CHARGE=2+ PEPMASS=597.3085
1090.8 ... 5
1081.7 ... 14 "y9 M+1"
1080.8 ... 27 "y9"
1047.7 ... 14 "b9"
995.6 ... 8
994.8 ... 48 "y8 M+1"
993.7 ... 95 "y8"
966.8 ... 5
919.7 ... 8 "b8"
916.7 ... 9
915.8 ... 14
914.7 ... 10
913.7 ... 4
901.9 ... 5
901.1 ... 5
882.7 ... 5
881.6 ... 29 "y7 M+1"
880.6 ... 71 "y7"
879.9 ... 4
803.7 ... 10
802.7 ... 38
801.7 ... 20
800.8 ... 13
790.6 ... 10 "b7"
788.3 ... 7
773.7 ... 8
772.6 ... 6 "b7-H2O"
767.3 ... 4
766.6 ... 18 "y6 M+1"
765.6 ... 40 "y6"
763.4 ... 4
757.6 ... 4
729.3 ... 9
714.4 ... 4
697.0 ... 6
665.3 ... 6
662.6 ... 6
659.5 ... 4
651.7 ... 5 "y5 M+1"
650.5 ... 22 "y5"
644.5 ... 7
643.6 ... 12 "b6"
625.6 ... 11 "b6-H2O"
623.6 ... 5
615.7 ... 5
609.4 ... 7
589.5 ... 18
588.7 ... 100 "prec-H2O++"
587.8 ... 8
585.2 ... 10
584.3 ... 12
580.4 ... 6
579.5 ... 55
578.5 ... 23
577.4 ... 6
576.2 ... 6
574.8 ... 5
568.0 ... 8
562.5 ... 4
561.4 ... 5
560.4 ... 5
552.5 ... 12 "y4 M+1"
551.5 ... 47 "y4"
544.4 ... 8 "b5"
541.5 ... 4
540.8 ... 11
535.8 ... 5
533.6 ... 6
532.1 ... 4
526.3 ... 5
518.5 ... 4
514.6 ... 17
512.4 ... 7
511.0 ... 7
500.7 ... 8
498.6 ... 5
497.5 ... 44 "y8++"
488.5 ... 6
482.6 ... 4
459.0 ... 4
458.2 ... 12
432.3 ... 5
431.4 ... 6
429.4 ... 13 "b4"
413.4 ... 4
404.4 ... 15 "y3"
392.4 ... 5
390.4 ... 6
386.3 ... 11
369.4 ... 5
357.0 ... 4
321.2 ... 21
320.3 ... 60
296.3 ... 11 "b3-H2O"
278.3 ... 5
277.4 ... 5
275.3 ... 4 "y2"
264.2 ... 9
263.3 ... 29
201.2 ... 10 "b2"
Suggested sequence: LSLDDVFEQK
Conf.: 0.99
Molecular formula: C53H84N12O19
Share of listed intensity explained: 50%
Cleavages seen: 9 of 9
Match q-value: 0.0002
Order taken from the database: none

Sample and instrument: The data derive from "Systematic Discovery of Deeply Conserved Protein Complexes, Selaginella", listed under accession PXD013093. The sample material stems from Selaginella moellendorffii. The sample: run type: fraction series; material: green tissue; extract: native protein extract, size exclusion chromatography; fraction: SEC fraction 03. The digesting enzyme was trypsin. MS used: Orbitrap Fusion Lumos. Low-resolution MS/MS; allow 0.5 m/z on fragment masses.